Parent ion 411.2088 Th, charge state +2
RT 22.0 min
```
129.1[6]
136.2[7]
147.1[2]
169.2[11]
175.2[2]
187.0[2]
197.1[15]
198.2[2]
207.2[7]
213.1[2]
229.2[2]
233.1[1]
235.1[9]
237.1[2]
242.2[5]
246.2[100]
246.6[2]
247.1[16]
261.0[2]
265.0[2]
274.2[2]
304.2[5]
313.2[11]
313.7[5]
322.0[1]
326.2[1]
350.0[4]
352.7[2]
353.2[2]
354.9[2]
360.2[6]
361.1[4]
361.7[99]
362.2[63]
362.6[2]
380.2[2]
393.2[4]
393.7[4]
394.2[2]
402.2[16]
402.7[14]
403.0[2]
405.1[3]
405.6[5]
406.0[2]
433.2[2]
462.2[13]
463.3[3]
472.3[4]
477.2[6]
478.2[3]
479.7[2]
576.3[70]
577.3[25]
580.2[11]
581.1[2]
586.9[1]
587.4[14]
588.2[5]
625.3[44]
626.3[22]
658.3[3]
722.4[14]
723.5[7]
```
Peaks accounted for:
| m/z | ion |
|---|---|
| 246.2 | y2 |
| 361.7 | y6(2+) |
| 576.3 | b5 |
| 625.3 | y5 |
| 577.3 | b5 M+1 |
| 626.3 | y5 M+1 |
| 402.2 | prec-18(2+) |
| 197.1 | b2 |
| 722.4 | y6 |
| 462.2 | y4 |
| 169.2 | a2 |
| 313.2 | y5(2+) |
| 723.5 | y6 M+1 |
| 136.2 | immonium Y |
| 360.2 | b3 |
| 463.3 | y4 M+1 |
| 175.2 | y1 |
Candidate sequences:
1. VPYTDAR, probability 99%
Modifications: none
Molecular formula: C36H56N10O12
Monoisotopic mass: 820.4079 Da
Mass error: -5.9 ppm
Cleavages seen: 5 of 6
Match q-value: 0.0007
From protein: SnoaL-like domain-containing protein (AB1Y20_021367, A0AB34JKE6)
Organism: Prymnesium parvum
Order not fixed by the main ion series: T4-D5

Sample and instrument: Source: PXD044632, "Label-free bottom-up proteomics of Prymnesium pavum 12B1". The sample was taken from Prymnesium parvum. Sample conditions: strain: 12B1; material: lyophilized cell pellet; extract: tryptic peptides (urea/SDS lysate). Protease for the digest: trypsin. Spectra were acquired by CID fragmentation; the instrument was Orbitrap Fusion. Fragment tolerance: 0.5 m/z.